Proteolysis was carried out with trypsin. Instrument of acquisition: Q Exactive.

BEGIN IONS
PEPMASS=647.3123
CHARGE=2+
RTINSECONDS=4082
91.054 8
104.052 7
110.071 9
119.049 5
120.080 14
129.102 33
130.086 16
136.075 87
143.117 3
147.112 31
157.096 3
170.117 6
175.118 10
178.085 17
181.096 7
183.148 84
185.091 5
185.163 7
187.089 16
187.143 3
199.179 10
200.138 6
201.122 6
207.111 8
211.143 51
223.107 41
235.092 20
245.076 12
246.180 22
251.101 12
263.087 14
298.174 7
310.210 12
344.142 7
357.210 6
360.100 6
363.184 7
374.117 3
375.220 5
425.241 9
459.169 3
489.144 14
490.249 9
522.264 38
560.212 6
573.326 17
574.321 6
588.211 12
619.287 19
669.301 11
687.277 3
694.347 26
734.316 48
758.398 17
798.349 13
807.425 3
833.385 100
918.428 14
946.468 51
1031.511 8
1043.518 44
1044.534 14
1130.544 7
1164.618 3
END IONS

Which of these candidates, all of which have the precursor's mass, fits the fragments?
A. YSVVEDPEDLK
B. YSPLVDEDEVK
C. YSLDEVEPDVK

B: YSPLVDEDEVK.

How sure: 99%
Interpreted peaks:
147.112 y1
246.180 y2
375.220 y3
490.249 y4
619.287 y5
734.316 y6
833.385 y7
946.468 y8
1043.518 y9
522.264 y9++
1130.544 y10
251.101 b2
129.102 y1-H2O
130.086 y1-NH3
357.210 y3-H2O
223.107 a2
157.096 internal-SP-CO
183.148 internal-PL-CO
185.091 internal-SP
211.143 internal-PL
245.076 internal-DE
298.174 internal-SPL
310.210 internal-PLV
344.142 internal-VDE
360.100 internal-DED
374.117 internal-EDE
425.241 internal-PLVD
459.169 internal-VDED
489.144 internal-DEDE
669.301 internal-PLVDED
136.075 imm Y